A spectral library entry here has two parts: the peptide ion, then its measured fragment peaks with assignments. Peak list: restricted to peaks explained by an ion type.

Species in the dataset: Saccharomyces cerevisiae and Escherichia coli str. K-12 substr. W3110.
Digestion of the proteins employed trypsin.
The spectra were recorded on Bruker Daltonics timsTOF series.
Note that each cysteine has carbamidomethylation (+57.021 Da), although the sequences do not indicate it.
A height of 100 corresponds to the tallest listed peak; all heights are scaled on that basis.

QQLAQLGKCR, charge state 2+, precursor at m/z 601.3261
239.111 10 b_2-H2O
240.099 5 b_2-NH3
313.188 6 int. QLA
318.125 7 y_2-NH3
335.147 14 y_2
352.197 20 b_3-H2O
353.181 30 b_3-NH3
370.208 11 b_3
372.696 5 y_6-NH3++
423.238 5 b_4-H2O
424.218 16 b_4-NH3
441.246 5 b_4
463.246 11 y_3
473.265 9 y_8++
503.241 5 y_4-NH3
520.266 69 y_4
537.296 4 y_9++
616.321 7 y_5-NH3
633.350 68 y_5
664.368 8 b_6-H2O
721.396 4 b_7-H2O
744.379 17 y_6-NH3
761.406 74 y_6
815.415 33 y_7-NH3
832.442 100 y_7
928.502 9 y_8-NH3
945.527 89 y_8
1056.567 17 y_9-NH3
1073.588 7 y_9
1201.639 37 parent
Confidence: high